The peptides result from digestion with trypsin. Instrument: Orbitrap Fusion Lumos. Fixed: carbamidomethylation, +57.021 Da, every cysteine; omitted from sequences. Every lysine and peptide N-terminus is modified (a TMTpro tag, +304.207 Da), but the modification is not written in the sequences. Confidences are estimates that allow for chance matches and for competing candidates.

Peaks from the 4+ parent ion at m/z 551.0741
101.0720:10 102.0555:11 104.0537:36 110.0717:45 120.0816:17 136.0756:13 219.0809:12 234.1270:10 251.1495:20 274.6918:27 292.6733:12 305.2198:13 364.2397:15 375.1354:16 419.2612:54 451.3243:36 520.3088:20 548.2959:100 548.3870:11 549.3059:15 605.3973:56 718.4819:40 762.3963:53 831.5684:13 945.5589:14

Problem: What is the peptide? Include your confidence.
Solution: NEVDMQVLHLLGPK (0.99)

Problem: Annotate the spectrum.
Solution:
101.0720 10 immonium Q
102.0555 11 immonium E
104.0537 36 immonium M
110.0717 45 immonium H
120.0816 17 ?
136.0756 13 ?
219.0809 12 ?
234.1270 10 ?
251.1495 20 LH internal
274.6918 27 y2^2+
292.6733 12 ?
305.2198 13 ?
364.2397 15 ?
375.1354 16 DMQ internal
419.2612 54 b1
451.3243 36 y1
520.3088 20 a2
548.2959 100 b2
548.3870 11 ?
549.3059 15 ?
605.3973 56 y3
718.4819 40 y4
762.3963 53 b4
831.5684 13 y5
945.5589 14 ?

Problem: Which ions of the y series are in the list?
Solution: y1, y2, y3, y4 and y5.

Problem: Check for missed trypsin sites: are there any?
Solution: No site was missed.